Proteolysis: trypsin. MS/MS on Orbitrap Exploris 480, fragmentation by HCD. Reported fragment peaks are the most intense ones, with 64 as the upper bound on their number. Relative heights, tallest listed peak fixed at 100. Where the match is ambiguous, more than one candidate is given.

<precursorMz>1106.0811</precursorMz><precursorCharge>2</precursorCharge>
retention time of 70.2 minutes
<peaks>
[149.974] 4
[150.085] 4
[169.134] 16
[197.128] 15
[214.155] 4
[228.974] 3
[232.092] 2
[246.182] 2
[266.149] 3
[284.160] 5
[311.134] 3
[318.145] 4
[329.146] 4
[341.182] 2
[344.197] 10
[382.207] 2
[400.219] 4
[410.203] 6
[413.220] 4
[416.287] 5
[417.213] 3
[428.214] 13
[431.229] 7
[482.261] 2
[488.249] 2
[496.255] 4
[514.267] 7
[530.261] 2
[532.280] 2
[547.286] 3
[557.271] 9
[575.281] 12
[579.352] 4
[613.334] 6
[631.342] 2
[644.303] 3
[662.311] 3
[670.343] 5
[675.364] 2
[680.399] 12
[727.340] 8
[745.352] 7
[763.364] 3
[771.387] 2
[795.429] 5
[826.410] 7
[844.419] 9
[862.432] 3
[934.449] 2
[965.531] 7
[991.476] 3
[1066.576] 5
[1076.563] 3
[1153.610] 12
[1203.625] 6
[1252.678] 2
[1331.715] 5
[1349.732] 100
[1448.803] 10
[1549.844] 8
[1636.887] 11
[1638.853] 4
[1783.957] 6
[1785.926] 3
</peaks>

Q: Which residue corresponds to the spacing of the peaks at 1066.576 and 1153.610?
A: The gap comes to 87.034. The residue that fits is serine (S), residue mass 87.032.

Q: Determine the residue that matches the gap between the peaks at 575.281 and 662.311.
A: The distance between the peaks is 87.030, which fits the residue mass of serine (S), 87.032.

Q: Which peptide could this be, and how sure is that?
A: SGSPVFSTVPVSTGLDTYGLVK (confidence 99%)

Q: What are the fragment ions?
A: y13 1349.732; internal-PV-CO 169.134; internal-PV 197.128; b5 428.214; b6 575.281; y6 680.399; y11 1153.610; y16 1636.887; y14 1448.803; internal-PVF 344.197; b9-H2O 844.419; b6-H2O 557.271; y15 1549.844; internal-SPVF 431.229; b8-H2O 745.352; y9 965.531; y17 1783.957; b5-H2O 410.203; y13-H2O 1331.715; internal-SPV 284.160; y7 795.429; y10 1066.576; y4 416.287; a5 400.219; y5 579.352; b4 329.146; b7 662.311; b9 862.432; b7-H2O 644.303; a6 547.286; b4-H2O 311.134; internal-SPV-H2O 266.149; b8 763.364; y12 1252.678; y2 246.182; b3 232.092; internal-PVFST 532.280; internal-PVFSTV 631.342; internal-GSPV 341.182; y13++ 675.364

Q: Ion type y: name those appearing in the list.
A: y2, y4, y5, y6, y7, y9, y10, y11, y12, y13, y14, y15, y16 and y17.